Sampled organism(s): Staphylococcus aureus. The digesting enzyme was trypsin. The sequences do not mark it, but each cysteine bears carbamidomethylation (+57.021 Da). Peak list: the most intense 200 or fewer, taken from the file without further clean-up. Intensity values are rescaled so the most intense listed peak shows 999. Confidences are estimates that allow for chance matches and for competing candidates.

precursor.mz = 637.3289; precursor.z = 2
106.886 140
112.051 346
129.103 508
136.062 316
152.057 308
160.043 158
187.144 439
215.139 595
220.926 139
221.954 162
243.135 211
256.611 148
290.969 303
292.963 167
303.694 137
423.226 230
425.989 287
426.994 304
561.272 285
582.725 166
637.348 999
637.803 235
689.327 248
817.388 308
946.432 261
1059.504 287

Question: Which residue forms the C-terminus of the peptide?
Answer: R, that is, arginine.

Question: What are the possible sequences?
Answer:
  TLLEQQSQNGR, 0.99

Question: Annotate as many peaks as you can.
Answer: 187.144 is a2 | 215.139 is b2 | 561.272 is y5 | 689.327 is y6 | 817.388 is y7 | 946.432 is y8 | 1059.504 is y9

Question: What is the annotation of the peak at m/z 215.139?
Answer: The ion at m/z 215.139 is b2, corresponding to the first 2 residues (TL), charge 1+.

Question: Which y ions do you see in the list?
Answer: y5, y6, y7, y8 and y9.

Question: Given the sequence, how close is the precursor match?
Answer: The error is +0.8 ppm, given a calculated m/z of 637.3284.

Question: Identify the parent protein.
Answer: Transcriptional regulatory protein HptR (hptR, Q99X00), residues 120 to 130.